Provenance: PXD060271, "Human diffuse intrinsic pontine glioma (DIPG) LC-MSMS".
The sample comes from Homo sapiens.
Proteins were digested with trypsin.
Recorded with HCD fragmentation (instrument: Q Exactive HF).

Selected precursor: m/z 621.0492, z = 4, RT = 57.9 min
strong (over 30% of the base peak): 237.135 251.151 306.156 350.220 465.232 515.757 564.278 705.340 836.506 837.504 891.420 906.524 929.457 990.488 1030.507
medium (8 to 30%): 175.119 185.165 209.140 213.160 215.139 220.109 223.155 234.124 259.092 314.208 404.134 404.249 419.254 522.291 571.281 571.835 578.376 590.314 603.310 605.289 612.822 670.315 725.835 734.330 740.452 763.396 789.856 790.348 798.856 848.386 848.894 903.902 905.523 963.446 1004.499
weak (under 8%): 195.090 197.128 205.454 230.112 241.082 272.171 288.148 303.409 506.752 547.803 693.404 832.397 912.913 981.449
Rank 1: AAELTATQVEEEEEEEDFRKK
ID confidence: 90%
Modifications: none
Elemental formula: C104H165N27O43
Theoretical neutral mass: 2480.1555 Da
Bonds covered: 6 of 20
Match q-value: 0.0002
Precursor neutral mass: 2480.168 Da
Annotated peaks: 578.38 = y4 | 605.29 = y9(2+) | 693.40 = y5 | 734.33 = y11(2+) | 789.86 = y12-H2O(2+) | 790.35 = y12-NH3(2+) | 798.86 = y12(2+) | 848.39 = y13(2+) | 848.89 = y13(2+) iso1 | 903.90 = y14-NH3(2+)